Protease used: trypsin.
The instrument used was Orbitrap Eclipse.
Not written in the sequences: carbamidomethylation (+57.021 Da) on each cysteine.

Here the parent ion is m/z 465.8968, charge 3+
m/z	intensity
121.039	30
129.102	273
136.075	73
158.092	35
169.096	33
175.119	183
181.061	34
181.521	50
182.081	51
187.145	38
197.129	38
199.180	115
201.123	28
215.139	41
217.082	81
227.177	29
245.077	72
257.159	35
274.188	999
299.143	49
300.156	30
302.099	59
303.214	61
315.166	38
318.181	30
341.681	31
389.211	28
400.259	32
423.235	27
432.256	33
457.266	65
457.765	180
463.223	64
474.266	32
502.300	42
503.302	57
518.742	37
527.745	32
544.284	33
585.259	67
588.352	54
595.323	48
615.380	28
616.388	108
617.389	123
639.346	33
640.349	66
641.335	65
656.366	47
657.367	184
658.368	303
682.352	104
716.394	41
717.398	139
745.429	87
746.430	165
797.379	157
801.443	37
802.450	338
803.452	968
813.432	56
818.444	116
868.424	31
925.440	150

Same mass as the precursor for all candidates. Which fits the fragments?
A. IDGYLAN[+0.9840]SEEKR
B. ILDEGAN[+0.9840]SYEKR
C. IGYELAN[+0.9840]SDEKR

Select B (ILDEGAN[+0.9840]SYEKR). Match counts for b and y ions: 3 for A, 13 for B and 4 for C.

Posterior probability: 0.99
Peak annotations:
mz,ion
175.12,y1+
797.38,y6+
925.44,y8+
199.18,a2+
682.35,y5+
136.08,imm Y
585.26,y10++
463.22,y8++
303.21,y2+
595.32,y4+
518.74,y9-H2O++
158.09,y1-NH3+
432.26,y3+
527.75,y9++
868.42,y7+
341.68,y5++
227.18,b2+